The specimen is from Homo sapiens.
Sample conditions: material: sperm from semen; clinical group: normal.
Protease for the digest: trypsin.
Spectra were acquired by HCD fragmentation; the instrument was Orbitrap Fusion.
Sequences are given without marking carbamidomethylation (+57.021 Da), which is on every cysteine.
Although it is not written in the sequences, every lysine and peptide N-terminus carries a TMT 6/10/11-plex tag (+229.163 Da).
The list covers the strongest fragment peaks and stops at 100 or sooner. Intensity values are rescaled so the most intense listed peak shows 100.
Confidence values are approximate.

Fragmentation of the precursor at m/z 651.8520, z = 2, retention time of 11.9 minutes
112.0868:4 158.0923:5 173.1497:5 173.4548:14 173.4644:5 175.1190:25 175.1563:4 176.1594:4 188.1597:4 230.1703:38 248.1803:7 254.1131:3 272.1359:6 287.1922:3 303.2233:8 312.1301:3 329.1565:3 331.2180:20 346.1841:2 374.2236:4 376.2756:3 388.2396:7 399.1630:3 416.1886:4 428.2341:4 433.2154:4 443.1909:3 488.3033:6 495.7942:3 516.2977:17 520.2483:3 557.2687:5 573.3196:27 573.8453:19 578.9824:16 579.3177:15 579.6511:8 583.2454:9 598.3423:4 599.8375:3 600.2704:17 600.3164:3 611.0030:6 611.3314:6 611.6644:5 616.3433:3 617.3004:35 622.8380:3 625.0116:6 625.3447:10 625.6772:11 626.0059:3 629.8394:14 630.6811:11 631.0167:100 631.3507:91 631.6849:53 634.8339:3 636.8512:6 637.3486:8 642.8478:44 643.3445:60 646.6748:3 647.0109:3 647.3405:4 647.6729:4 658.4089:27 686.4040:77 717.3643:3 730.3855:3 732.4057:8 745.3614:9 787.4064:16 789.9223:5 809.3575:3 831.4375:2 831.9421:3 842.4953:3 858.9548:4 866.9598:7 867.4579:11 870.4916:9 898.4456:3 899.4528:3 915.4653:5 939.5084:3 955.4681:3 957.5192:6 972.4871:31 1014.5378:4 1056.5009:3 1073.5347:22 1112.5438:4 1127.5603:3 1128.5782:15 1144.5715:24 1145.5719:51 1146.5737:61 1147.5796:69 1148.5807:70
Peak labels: 175.1190 = y1+; 346.1841 = y3+; 433.2154 = y4+; 520.2483 = y5+; 617.3004 = y6+; 730.3855 = y7+; 787.4064 = y8+; 915.4653 = y9+; 972.4871 = y10+; 331.2180 = b1+; 388.2396 = b2+; 516.2977 = b3+; 573.3196 = b4+; 686.4040 = b5+; 870.4916 = b7+; 957.5192 = b8+; 1014.5378 = b9+; 1128.5782 = b10+; 158.0923 = y1-NH3+; 272.1359 = y2-NH3+; 329.1565 = y3-NH3+; 416.1886 = y4-NH3+; 600.2704 = y6-NH3+; 898.4456 = y9-NH3+; 955.4681 = y10-NH3+; 939.5084 = b8-H2O+; 303.2233 = a1+; 488.3033 = a3+; 658.4089 = a5+; 842.4953 = a7+; 642.8478 = parent-H2O++; 643.3445 = parent-NH3++; 443.1909 = int(PSSGN); 112.0868 = imm(R-NH3); 230.1703 = cleaved tag; 899.4528 = y9-NH3+ 13C
Candidates, best first:
* TGQGLPSSGNR (prob. 99%)
Formula: C50[13C]4H92N17[15N]O19
Theoretical neutral mass: 1301.6891 Da
Precursor mass error: +0.3 ppm
Intensity explained: 39%
Cleavages seen: 10 of 10
Protein match: Dynein axonemal heavy chain 3 (DNAH3, Q8TD57)
Position in protein: 142-152
Observed mass: 1301.689 Da